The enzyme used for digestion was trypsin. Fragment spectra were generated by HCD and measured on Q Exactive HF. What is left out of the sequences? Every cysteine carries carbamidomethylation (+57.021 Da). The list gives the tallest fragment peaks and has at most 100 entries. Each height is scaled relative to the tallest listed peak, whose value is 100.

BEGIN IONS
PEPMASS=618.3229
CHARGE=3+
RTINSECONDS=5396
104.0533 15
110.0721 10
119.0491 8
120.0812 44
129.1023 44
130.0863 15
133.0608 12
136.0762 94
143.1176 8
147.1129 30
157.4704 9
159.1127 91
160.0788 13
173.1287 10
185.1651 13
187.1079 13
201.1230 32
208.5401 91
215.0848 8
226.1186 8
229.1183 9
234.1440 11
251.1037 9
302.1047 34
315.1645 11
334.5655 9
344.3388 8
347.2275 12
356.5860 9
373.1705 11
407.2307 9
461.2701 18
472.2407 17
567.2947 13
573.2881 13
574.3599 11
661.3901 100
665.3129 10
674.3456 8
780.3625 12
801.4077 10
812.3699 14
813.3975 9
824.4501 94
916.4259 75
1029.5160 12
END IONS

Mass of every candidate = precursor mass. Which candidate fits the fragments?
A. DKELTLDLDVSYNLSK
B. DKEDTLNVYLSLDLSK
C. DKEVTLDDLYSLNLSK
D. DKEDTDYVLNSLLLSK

The peptide is DKEVTLDDLYSLNLSK (C). Matched ions (b and y): 5 for A, 4 for B, 13 for C and 4 for D.

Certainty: 0.99
Fragment assignments: y1-H2O = 129.1023; y1-NH3 = 130.0863; imm. Y = 136.0762; y1 = 147.1129; int(VT-CO) = 173.1287; int(VT) = 201.1230; b2-H2O = 226.1186; int(EV) = 229.1183; y2 = 234.1440; int(YS) = 251.1037; int(SLN) = 315.1645; y3 = 347.2275; b3 = 373.1705; y4 = 461.2701; b4 = 472.2407; b5 = 573.2881; y5 = 574.3599; y6 = 661.3901; b7 = 801.4077; y7 = 824.4501; b8 = 916.4259; b9 = 1029.5160